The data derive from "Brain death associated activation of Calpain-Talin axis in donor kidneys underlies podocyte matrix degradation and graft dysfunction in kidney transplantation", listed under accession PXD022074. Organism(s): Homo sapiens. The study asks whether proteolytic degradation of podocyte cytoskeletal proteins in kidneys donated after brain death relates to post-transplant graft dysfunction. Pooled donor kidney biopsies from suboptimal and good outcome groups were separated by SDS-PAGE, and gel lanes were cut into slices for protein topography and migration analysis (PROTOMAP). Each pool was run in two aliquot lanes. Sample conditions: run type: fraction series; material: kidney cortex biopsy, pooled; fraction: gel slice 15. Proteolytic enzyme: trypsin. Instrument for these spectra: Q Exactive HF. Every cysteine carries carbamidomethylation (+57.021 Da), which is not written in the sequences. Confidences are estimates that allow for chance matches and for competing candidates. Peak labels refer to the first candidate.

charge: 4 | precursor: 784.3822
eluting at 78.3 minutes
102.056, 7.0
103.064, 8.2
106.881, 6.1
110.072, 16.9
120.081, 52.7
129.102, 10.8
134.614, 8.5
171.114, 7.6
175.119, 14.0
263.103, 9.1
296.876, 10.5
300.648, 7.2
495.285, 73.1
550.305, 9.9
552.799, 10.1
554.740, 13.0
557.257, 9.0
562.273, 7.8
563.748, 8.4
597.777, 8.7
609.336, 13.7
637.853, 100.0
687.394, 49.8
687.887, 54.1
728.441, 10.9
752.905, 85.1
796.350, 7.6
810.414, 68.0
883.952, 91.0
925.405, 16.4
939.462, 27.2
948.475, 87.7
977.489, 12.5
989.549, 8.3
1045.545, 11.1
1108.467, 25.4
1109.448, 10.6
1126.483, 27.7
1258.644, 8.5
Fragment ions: y1 +R (175.119), y9 (989.549), y9^2+ (495.285), y10^2+ +D (552.799), y11^2+ +I (609.336), y12^2+ +G (637.853), y13^2+ +V (687.394), y14^2+ +M (752.905), y15^2+ +D (810.414), y16^2+ +F (883.952), y17^2+ +E (948.475), b5 (550.305), b8 +MDE (925.405), b10 +NS (1126.483), b10^2+ (563.748), y17-H2O^2+ (939.462), b10-H2O (1108.467), b10-NH3 (1109.448), b10-H2O^2+ (554.740), int GI (171.114), int FD (263.103), immonium E (102.056), immonium H (110.072), immonium F (120.081)
Candidate sequences:
1. VDVVHMDENSLEFDMVGIDAAIANAFRR - high, 90%
Molecular formula: C135H212N38O44S2; Share of listed intensity explained: 82%; Backbone bonds with an ion: 13 of 27; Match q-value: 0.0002; Taxon: Homo sapiens; Residues the ladder does not order: V1-H5, M6-E8, N9-S10, A20-R27